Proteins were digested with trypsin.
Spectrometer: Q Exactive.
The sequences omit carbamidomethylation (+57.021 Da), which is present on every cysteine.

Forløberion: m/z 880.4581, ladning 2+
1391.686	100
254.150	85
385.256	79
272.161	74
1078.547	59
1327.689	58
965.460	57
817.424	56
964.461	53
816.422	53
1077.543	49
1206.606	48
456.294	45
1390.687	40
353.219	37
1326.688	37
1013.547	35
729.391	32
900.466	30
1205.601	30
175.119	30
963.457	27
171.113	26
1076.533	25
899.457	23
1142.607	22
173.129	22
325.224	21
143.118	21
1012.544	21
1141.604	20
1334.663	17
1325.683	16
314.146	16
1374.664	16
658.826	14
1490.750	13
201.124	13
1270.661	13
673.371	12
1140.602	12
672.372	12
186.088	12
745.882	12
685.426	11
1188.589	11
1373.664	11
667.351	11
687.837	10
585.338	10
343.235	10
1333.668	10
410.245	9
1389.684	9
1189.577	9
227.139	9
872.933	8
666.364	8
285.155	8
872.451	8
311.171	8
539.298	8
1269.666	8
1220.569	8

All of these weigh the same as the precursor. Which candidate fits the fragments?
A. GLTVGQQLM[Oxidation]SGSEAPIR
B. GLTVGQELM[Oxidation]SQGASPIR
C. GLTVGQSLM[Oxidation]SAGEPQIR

A; GLTVGQQLM[Oxidation]SGSEAPIR. Compare the matched b and y ions: 12 for A, 5 for B and 4 for C.

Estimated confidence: firm, 99%
Marked peaks: 143.118 a2, 171.113 b2, 175.119 y1, 254.150 b3-H2O, 272.161 b3, 285.155 internal VGQ, 314.146 internal GQQ, 353.219 b4-H2O, 385.256 y3, 456.294 y4, 585.338 y5, 666.364 b7-H2O, 672.372 y6, 729.391 y7, 816.422 y8, 817.424 y8 isotope, 899.457 y9-CH4SO, 963.457 y9, 1012.544 y10-CH4SO, 1076.533 y10, 1140.602 y11-CH4SO, 1325.683 y13-CH4SO, 1389.684 y13